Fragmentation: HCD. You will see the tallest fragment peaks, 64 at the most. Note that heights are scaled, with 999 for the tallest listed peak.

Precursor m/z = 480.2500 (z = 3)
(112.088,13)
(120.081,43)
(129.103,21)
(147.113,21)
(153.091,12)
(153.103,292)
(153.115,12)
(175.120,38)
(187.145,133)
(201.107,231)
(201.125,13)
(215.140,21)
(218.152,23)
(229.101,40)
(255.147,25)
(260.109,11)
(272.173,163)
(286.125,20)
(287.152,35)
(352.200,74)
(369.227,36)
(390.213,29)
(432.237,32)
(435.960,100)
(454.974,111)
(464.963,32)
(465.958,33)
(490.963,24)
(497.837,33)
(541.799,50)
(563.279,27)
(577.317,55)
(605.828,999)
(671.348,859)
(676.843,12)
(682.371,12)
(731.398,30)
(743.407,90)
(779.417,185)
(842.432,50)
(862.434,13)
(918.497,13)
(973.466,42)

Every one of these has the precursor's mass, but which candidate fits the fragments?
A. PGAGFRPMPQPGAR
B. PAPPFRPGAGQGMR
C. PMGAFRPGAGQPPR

Option C: PMGAFRPGAGQPPR. b and y ions matched to peaks: 2 for A, 2 for B and 12 for C.

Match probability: 90%
What each peak is: 175.12 = y1 +R, 272.17 = y2 +P, 369.23 = y3 +P, 682.37 = y7, 779.42 = y8 +P, 390.21 = y8^2, 541.80 = y10^2 +FR, 577.32 = y11^2 +A, 605.83 = y12^2 +G, 671.35 = y13^2 +M, 229.10 = b2 +PM, 286.13 = b3 +G, 255.15 = y2-NH3, 352.20 = y3-NH3, 918.50 = y9-NH3, 201.11 = a2, 260.11 = internal MGA, 432.24 = internal GAFR, 112.09 = imm R-NH3, 120.08 = imm F